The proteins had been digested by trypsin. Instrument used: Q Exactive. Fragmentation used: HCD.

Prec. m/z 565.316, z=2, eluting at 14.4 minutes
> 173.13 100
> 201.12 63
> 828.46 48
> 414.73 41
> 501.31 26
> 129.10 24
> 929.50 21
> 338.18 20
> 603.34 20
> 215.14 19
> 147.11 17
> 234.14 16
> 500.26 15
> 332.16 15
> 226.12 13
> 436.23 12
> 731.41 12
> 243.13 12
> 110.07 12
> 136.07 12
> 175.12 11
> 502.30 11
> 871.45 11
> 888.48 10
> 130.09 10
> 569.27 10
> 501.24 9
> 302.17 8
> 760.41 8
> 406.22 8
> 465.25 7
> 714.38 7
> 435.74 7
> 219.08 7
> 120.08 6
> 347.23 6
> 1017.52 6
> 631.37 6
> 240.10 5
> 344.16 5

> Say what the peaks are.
{"y1-H2O": 129.10, "y1-NH3": 130.09, "y1": 147.11, "a2": 173.13, "b2": 201.12, "int PQ": 226.12, "b3": 302.17, "int QTN": 344.16, "y7-NH3^2+": 406.22, "y7^2+": 414.73, "y8^2+": 465.25, "y4": 502.30, "int PQTNQ": 569.27, "y5": 603.34, "y6-NH3": 714.38, "y6": 731.41, "y7": 828.46, "y8": 929.50}

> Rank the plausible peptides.
  TVTPQTNQIK, probability 99%

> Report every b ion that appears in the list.
b2 and b3.

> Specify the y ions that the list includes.
y1, y4, y5, y6, y7 and y8.